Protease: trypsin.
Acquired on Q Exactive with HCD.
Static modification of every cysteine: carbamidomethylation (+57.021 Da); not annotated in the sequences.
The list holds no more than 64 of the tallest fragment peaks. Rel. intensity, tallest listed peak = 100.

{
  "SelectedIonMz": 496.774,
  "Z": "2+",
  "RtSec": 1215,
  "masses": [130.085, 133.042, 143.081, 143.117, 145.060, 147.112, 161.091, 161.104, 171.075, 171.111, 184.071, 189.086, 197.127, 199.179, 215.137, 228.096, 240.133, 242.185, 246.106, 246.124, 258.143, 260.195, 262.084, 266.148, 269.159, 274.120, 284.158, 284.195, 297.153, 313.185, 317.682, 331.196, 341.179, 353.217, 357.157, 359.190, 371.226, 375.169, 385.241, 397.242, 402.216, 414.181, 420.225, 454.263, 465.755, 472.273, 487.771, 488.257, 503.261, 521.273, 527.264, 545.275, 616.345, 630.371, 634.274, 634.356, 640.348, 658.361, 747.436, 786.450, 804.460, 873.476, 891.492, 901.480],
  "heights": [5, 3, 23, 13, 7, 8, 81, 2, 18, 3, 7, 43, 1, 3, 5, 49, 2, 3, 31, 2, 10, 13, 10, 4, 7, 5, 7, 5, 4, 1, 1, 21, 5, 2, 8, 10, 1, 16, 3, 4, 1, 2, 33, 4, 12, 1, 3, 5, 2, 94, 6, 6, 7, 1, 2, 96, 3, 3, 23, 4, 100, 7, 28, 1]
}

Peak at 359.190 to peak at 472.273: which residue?
A difference of 113.083 is observed; it matches leucine or isoleucine (L/I), residue mass 113.084.

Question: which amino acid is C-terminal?
Lysine, symbol K.

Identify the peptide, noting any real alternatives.
TLGSLM[+15.9949]NIK
Conf.: 99%

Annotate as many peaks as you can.
y1 (147.112); y2 (260.195); y4 (521.273); y5 (634.356); y5^2 (317.682); y8 (891.492); b2 (215.137); b4 (359.190); b5 (472.273); y1-NH3 (130.085); y2-H2O (242.185); y4-H2O (503.261); y8-H2O (873.476); b2-H2O (197.127); b4-H2O (341.179); b5-H2O (454.263); a4 (331.196); parent-H2O^2 (487.771); parent-NH3^2 (488.257); internal-LGS-H2O (240.133); internal-LGS (258.143); internal-LGSL (371.226); internal-LM[+15.9949]N (375.169)

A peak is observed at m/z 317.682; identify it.
The peak at m/z 317.682 is assigned to y5^2, which represents the last 5 residues (LMNIK), charge 2+.

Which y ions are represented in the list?
y1, y2, y4, y5 and y8.